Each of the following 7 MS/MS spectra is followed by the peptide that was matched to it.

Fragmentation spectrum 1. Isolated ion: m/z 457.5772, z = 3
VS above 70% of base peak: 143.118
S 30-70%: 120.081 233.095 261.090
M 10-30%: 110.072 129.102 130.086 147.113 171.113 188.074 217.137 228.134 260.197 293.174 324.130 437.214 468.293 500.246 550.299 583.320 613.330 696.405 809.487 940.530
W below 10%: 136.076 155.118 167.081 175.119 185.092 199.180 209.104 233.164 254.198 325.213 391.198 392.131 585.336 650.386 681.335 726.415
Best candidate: AVMEMLIDHALK
Reliability: 99%
Alternative assignments: nothing close
Error: -0.0 ppm | Backbone bonds with an ion: 8 of 11
Matched peaks:
110.07 → Imm-H
129.10 → y(1)-H2O
130.09 → y(1)-NH3
143.12 → a(2)
147.11 → y(1)
171.11 → b(2)
209.10 → int HA
233.10 → int ME-CO
260.20 → y(2)
261.09 → int ME
324.13 → int DHA
392.13 → int MEM
437.21 → int IDHA
468.29 → y(4)
583.32 → y(5)
696.41 → y(6)
809.49 → y(7)
940.53 → y(8)

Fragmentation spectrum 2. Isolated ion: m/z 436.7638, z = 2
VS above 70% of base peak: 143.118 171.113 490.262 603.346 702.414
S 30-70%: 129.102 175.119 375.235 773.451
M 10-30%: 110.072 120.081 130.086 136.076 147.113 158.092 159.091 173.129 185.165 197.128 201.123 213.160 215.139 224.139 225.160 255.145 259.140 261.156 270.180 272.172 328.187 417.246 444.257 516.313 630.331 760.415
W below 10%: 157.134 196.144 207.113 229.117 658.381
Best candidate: VAVLDVTR
Reliability: 99%
Alternative assignments: nothing close
Error: +0.4 ppm | Backbone bonds with an ion: 6 of 7
Matched peaks:
143.12 → a(2)
158.09 → y(1)-NH3
171.11 → b(2)
173.13 → int VT-CO
175.12 → y(1)
185.17 → int VL-CO
201.12 → int VT
213.16 → int VL
229.12 → int LD
259.14 → y(2)-NH3
270.18 → b(3)
328.19 → int VLD
375.24 → y(3)
490.26 → y(4)
603.35 → y(5)
702.41 → y(6)
773.45 → y(7)

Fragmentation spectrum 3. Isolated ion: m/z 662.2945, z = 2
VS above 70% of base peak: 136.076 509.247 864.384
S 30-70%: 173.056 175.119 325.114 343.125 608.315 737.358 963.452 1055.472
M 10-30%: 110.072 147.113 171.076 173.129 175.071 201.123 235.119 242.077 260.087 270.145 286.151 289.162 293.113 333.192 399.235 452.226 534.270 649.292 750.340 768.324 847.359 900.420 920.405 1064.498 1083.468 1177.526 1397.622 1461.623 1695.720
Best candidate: DGSTVNTDNSWK
Reliability: 99%
Alternative assignments: nothing close
Error: +0.4 ppm | Backbone bonds with an ion: 9 of 11
Matched peaks:
147.11 → y(1)
173.06 → b(2)
242.08 → b(3)-H2O
260.09 → b(3)
333.19 → y(2)
343.13 → b(4)-H2O
534.27 → y(4)
649.29 → y(5)
750.34 → y(6)
847.36 → y(7)-NH3
864.38 → y(7)
963.45 → y(8)
1064.50 → y(9)

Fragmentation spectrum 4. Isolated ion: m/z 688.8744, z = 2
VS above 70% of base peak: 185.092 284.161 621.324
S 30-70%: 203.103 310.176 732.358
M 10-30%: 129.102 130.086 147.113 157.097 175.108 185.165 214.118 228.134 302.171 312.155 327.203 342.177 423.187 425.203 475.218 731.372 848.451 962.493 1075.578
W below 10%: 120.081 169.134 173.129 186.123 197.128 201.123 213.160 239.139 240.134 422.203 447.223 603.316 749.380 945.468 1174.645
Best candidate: TTVINVQPVDYK
Reliability: 99%
Alternative assignments: nothing close
Error: -0.4 ppm | Backbone bonds with an ion: 9 of 11
Matched peaks:
129.10 → y(1)-H2O
130.09 → y(1)-NH3
147.11 → y(1)
169.13 → int PV-CO
173.13 → int TV-CO
175.11 → a(2)
185.09 → b(2)-H2O
185.17 → int VI-CO
186.12 → int NV-CO
197.13 → int PV
201.12 → int TV
203.10 → b(2)
213.16 → int VI
214.12 → int NV
228.13 → int IN
284.16 → b(3)-H2O
302.17 → b(3)
310.18 → y(2)
312.16 → int PVD
327.20 → int VIN
342.18 → int NVQ
425.20 → y(3)
475.22 → int PVDY
603.32 → y(5)-H2O
621.32 → y(5)
731.37 → y(6)-H2O
732.36 → y(6)-NH3
749.38 → y(6)
848.45 → y(7)
945.47 → y(8)-NH3
962.49 → y(8)
1075.58 → y(9)
1174.65 → y(10)

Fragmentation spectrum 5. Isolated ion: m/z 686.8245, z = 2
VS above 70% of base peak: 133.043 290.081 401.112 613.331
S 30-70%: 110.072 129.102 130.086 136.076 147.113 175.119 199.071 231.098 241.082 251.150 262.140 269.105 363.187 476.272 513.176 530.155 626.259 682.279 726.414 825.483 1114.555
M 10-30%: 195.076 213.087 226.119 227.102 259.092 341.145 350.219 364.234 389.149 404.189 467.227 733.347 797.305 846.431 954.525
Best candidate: EEC[Carbamidomethyl]EVLHLTDK
Reliability: 99%
Alternative assignments: nothing close
Error: +0.3 ppm | Backbone bonds with an ion: 9 of 10
Matched peaks:
110.07 → Imm-H
129.10 → y(1)-H2O
130.09 → y(1)-NH3
133.04 → Imm-C(cam)
147.11 → y(1)
231.10 → a(2)
241.08 → b(2)-H2O
251.15 → int LH
259.09 → b(2)
262.14 → y(2)
290.08 → int EC[Carbamidomethyl]
350.22 → int VLH
363.19 → y(3)
364.23 → int LHL
389.15 → int C[Carbamidomethyl]EV
401.11 → b(3)-H2O
467.23 → int HLTD
476.27 → y(4)
530.16 → b(4)-H2O
613.33 → y(5)
726.41 → y(6)
825.48 → y(7)
954.53 → y(8)
1114.56 → y(9)

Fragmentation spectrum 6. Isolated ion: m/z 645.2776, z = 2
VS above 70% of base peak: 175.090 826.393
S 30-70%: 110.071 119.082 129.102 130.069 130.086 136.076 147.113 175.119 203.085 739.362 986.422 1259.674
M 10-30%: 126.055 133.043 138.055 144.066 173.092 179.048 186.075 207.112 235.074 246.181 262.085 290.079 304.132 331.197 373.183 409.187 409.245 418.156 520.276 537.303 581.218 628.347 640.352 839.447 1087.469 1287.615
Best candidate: MATC[Carbamidomethyl]SSDQYVK
Reliability: 99%
Alternative assignments: nothing close
Error: -1.6 ppm | Backbone bonds with an ion: 8 of 10
Matched peaks:
129.10 → y(1)-H2O
130.09 → y(1)-NH3
133.04 → Imm-C(cam)
136.08 → Imm-Y
147.11 → y(1)
173.09 → int AT
175.09 → a(2)
203.09 → b(2)
246.18 → y(2)
262.09 → int TC[Carbamidomethyl]
304.13 → b(3)
409.25 → y(3)
418.16 → int SSDQ
520.28 → y(4)-NH3
537.30 → y(4)
739.36 → y(6)
826.39 → y(7)
986.42 → y(8)
1087.47 → y(9)

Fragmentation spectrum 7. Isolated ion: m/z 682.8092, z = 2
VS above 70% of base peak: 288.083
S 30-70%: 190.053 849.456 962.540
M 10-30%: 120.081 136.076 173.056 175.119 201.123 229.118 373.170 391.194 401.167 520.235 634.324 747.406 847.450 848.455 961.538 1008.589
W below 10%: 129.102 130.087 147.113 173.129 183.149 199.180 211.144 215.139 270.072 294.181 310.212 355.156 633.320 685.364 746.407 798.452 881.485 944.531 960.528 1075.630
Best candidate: [Acetyl]-M[Oxidation]ESYIM[Oxidation]ELFK
Reliability: 90%
Alternative assignments: nothing close
Error: -0.1 ppm | Backbone bonds with an ion: 3 of 9
Matched peaks:
120.08 → Imm-F
129.10 → y(1)-H2O
130.09 → y(1)-NH3
136.08 → Imm-Y
147.11 → y(1)
190.05 → b(1)
294.18 → y(2)

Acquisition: The study's record names Spodoptera frugiperda and Trichoplusia ni. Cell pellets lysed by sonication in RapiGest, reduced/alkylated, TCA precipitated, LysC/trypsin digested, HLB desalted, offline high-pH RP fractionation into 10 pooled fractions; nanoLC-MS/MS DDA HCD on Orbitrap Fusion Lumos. Digestion: trypsin. These are deconvoluted peaks, so an ion of higher charge, the precursor included, can appear at its 1+ m/z.